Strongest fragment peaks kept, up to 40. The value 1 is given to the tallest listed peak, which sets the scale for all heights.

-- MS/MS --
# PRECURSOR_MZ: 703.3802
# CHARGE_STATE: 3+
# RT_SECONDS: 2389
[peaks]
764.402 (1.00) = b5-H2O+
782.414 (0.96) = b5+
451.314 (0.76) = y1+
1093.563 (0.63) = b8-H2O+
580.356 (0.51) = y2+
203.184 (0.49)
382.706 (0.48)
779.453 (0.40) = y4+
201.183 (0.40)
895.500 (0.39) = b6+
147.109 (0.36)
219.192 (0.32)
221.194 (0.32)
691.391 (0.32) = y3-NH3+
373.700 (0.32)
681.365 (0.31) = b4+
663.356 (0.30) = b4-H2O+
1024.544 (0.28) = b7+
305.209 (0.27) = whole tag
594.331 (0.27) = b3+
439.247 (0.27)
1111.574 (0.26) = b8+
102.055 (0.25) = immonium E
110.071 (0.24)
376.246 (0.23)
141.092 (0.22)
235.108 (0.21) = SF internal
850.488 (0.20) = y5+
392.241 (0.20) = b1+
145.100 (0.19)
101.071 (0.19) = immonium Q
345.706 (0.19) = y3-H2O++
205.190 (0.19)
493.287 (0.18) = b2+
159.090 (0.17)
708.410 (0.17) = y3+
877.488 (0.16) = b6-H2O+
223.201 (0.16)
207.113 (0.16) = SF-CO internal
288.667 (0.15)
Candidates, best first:
1. [+304.2054]-STTSTIESFAAQEK[+304.2054] (high)
Modified residues: an iTRAQ 8-plex tag on the N-terminus and an iTRAQ 8-plex tag on K14
Chemical formula: C77[13C]14H150N22[15N]2O32
Theoretical neutral mass: 2107.1258 Da
Precursor mass error: -3.3 ppm
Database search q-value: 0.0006
Source protein: Luc7-like protein (LUC7L3, A0A452EDC9)
Taxon: Capra hircus

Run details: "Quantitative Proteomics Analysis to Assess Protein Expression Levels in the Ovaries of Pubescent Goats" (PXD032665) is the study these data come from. This sample is of Capra hircus origin. Recorded for this sample: strain: Anhui white goat; material: ovary; itraq mix: prepubertal and pubertal ovaries. The protease here was trypsin. MS/MS acquired on Q Exactive HF.